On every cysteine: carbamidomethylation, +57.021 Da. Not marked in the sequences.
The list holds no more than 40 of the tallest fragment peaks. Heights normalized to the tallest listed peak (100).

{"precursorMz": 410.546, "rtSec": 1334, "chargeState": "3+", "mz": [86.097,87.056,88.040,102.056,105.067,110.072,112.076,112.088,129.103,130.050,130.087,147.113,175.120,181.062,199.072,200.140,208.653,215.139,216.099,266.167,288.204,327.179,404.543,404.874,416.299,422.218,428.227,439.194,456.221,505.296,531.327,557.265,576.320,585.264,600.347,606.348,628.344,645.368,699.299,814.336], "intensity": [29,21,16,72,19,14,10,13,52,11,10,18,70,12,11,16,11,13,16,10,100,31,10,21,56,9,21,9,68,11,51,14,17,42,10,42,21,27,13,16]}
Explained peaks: 86.097 = L/I immonium; 87.056 = N immonium; 88.040 = D immonium; 102.056 = E immonium; 112.088 = R-NH3 immonium; 175.120 = y1; 200.140 = y3-NH3++; 208.653 = y3++; 266.167 = y4++; 288.204 = y2; 327.179 = b2; 404.543 = p-H2O+++; 404.874 = p-NH3+++; 416.299 = y3; 428.227 = a3; 439.194 = b3-NH3; 456.221 = b3; 531.327 = y4; 585.264 = b4; 628.344 = y5-NH3; 645.368 = y5; 814.336 = b6
Suggested sequence: [Acetyl]-RQEENDKLR
Confidence: 90%
PTMs: acetylation on the N-terminus; Formula: C49H84N18O19; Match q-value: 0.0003; Precursor neutral mass: 1228.616 Da; Order not shown by the fragments: R1-Q2

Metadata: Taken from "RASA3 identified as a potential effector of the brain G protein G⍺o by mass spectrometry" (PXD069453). Sample: Mus musculus. The sample: material: whole brain lysate immunoprecipitate; treatment: control IgG IP; extract: gel plug in-gel tryptic digest. Protein cleavage by trypsin. Instrument: Q Exactive Plus, HCD.